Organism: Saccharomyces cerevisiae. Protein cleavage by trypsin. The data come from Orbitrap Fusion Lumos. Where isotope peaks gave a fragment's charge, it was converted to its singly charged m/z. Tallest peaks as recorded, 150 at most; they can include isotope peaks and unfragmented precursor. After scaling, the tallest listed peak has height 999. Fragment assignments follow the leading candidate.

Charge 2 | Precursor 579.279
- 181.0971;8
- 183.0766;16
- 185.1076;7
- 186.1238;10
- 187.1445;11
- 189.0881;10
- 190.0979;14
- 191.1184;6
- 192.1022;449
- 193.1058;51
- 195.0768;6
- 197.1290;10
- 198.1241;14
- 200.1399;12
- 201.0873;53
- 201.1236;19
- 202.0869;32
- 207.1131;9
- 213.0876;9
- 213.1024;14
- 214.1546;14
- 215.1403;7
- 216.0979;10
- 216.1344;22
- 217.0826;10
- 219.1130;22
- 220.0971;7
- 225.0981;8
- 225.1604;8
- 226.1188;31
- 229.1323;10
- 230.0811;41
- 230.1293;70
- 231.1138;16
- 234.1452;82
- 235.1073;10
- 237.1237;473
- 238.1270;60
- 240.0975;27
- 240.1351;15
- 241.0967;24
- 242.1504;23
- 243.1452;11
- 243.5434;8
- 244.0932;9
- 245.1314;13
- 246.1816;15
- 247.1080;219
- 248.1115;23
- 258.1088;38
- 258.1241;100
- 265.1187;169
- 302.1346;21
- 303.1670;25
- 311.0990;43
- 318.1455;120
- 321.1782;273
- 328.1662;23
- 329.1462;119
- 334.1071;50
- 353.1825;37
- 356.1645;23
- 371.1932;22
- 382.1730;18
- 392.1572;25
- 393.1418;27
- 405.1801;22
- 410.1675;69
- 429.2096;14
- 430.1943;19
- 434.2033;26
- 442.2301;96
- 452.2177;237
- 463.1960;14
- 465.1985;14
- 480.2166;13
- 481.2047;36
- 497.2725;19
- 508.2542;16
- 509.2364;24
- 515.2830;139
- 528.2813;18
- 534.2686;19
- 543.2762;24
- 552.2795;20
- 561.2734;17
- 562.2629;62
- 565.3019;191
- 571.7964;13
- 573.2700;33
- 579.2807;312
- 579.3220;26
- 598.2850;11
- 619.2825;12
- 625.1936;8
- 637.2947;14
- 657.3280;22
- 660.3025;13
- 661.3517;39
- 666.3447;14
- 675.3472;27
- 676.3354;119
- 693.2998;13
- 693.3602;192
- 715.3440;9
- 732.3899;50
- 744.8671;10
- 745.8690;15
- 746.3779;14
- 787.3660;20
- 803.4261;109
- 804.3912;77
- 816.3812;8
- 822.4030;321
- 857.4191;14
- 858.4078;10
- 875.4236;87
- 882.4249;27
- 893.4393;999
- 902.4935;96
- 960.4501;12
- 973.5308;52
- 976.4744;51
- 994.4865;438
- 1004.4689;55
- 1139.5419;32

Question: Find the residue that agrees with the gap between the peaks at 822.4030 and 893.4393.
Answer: The gap amounts to 71.0363; the matching residue is alanine (A) at residue mass 71.0371.

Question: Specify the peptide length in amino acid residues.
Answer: It contains 10 residues.

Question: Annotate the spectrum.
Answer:
234.1452	y2 +SK
321.1782	y3 +S
452.2177	y4 +M
565.3019	y5 +L
693.3602	y6 +Q
822.4030	y7 +E
893.4393	y8 +A
994.4865	y9 +T
265.1187	b2 +YT
465.1985	b4 +AE
216.1344	y2-H2O
303.1670	y3-H2O
434.2033	y4-H2O
675.3472	y6-H2O
676.3354	y6-NH3
804.3912	y7-H2O
875.4236	y8-H2O
976.4744	y9-H2O
247.1080	b2-H2O
318.1455	b3-H2O
237.1237	a2
579.2807	precursor²⁺
183.0766	int. AE-H2O
201.0873	int. AE
214.1546	int. QL-CO
240.0975	int. EQ-H2O
242.1504	int. QL
245.1314	int. LM
258.1088	int. EQ
302.1346	int. TAE
329.1462	int. AEQ
353.1825	int. EQL-H2O
371.1932	int. EQL
430.1943	int. TAEQ
442.2301	int. AEQL
238.1270	a2 M+1
248.1115	b2-H2O M+1

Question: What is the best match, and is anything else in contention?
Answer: YTAEQLMSSK
P(correct): 0.99

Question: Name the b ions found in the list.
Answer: b2 and b4.